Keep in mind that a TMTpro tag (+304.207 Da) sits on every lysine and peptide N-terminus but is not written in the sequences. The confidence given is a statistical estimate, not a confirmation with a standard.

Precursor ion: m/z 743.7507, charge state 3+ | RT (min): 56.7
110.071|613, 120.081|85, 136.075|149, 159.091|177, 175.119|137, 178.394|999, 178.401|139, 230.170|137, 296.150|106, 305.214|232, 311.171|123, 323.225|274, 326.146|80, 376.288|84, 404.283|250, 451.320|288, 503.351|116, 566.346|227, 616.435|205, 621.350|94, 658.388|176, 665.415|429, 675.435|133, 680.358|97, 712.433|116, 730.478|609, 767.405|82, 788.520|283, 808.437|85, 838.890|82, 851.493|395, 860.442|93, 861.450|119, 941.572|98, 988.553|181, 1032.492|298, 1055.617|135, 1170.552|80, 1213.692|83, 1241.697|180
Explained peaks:
- 451.32: y1+
- 566.35: y2+
- 665.42: y3+
- 851.49: y4+
- 988.55: y5+
- 404.28: b1+
- 503.35: b2+
- 616.44: b3+
- 730.48: b4+
- 941.57: b6+
- 1055.62: b7+
- 1241.70: b8+
- 376.29: a1+
- 326.15: internal NPN
- 110.07: imm. H
- 159.09: imm. W
- 305.21: intact tag
Interpretation: VVLNPNNWHWVDK (secure)
PTMs: only the fixed ones | Error: -2.2 ppm | Intensity explained: 52% | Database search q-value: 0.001 | Protein's organism: Saccharomyces cerevisiae | Observed mass: 2228.230 Da | Stretches of unproven order: P5-N6

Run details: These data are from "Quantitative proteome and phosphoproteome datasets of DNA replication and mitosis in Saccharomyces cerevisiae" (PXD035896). The sample originates from Saccharomyces cerevisiae. Cells harvested by centrifugation, rinsed with 20% TCA, digested, TMT-labelled and multiplexed; proteome and phosphopeptide-enriched fractions analysed on Orbitrap Fusion Lumos and Orbitrap Eclipse. The sample: strain: W303; material: cells; genotype: wild type; medium: YEPD (yeast extract, peptone, glucose); method: TMT isobaric labelling. Enzyme used for proteolysis: trypsin. Fragmentation used: HCD.